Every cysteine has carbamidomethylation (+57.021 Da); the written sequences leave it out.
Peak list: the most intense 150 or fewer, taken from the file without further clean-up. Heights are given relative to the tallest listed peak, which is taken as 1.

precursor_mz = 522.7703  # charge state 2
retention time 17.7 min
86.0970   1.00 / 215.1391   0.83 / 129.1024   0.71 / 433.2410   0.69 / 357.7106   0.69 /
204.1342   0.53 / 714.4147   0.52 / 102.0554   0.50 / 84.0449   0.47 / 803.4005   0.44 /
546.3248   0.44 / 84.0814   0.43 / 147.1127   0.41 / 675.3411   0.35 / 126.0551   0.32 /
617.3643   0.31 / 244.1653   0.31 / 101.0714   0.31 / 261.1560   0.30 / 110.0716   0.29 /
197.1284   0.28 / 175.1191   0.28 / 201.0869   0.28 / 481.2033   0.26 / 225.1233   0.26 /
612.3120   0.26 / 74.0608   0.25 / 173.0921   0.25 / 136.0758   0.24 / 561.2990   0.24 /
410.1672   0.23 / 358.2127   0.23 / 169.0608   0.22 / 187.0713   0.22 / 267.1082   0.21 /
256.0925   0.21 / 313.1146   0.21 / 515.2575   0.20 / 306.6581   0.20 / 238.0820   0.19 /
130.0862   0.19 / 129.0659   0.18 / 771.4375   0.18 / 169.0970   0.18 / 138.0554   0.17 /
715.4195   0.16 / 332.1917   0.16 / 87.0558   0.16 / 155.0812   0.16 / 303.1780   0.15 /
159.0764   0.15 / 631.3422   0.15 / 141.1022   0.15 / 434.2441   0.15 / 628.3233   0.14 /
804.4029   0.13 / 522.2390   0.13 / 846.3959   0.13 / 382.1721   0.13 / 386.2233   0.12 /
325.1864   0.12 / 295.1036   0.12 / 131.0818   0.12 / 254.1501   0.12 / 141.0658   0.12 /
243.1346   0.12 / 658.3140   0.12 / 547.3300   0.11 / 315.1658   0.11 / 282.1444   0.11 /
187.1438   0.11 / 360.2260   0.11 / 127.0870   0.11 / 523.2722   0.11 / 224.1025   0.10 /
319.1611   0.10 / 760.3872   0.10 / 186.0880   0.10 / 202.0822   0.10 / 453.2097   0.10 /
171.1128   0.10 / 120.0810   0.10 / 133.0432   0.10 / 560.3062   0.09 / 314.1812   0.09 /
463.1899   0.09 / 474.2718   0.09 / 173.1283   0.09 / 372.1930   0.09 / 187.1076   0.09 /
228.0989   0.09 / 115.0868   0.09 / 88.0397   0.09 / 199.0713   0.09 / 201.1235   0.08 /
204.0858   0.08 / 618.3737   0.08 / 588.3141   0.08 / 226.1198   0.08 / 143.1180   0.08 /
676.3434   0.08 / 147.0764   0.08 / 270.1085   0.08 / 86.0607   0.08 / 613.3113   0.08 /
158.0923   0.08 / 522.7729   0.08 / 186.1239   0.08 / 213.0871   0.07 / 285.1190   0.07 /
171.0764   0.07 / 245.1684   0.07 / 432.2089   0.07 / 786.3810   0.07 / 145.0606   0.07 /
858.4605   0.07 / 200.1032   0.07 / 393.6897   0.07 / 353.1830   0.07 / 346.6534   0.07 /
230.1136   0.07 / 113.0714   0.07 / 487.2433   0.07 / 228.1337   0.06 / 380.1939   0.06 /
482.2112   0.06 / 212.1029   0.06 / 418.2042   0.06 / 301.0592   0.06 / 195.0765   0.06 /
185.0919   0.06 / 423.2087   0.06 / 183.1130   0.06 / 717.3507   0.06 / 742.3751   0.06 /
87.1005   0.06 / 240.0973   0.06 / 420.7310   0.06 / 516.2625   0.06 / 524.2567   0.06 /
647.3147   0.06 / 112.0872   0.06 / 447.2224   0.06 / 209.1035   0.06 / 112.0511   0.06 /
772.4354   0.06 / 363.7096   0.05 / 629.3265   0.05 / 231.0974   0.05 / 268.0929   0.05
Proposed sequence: EGSGPALTQGK (0.99)
Modified residues: none | Precursor error: +1.3 ppm | Matched intensity: 44% | Backbone bonds with an ion: 9 of 10 | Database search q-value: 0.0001 | Source protein: peptidylprolyl isomerase (GL50803_0010570, A8BK50) | Residues: 256-266 | Taxon: Giardia intestinalis
Explained peaks: Imm-L/I = 86.0970; y1-18 = 129.1024; y4 = 433.2410; y7(2+) = 357.7106; y2 = 204.1342; y7 = 714.4147; a1 = 102.0554; Imm-E-18 = 84.0449; y5 = 546.3248; Imm-K-17 = 84.0814; y1 = 147.1127; y6 = 617.3643; Imm-Q = 101.0714; b6-18 = 481.2033; Imm-T = 74.0608; b5-18 = 410.1672; y7(2+) iso1 = 358.2127; b2-18 = 169.0608; b2 = 187.0713; b3-18 = 256.0925; b4-18 = 313.1146; y1-17 = 130.0862; y8 = 771.4375; y7 iso1 = 715.4195; y3 = 332.1917; a2 = 159.0764; y4 iso1 = 434.2441; y8(2+) = 386.2233; y5 iso1 = 547.3300; y3-17 = 315.1658; internal GSG = 202.0822; y3-18 = 314.1812; y2-17 = 187.1076; internal GPA = 226.1198; parent(2+) = 522.7729; y2-18 = 186.1239; y9 = 858.4605; b6-18 iso1 = 482.2112; Imm-L/I iso1 = 87.1005; y9-18(2+) = 420.7310; y8 iso1 = 772.4354

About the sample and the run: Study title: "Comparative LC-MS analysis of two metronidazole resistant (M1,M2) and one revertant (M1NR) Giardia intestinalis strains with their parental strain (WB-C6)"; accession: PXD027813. The sample under study is from Giardia lamblia ATCC 50803. The sample: material: trophozoite cells; medium: TYI-S-33; strain: WB-C6; genotype: parental, metronidazole sensitive. Digestion of the proteins employed trypsin. Data were collected with HCD fragmentation on Q Exactive Plus.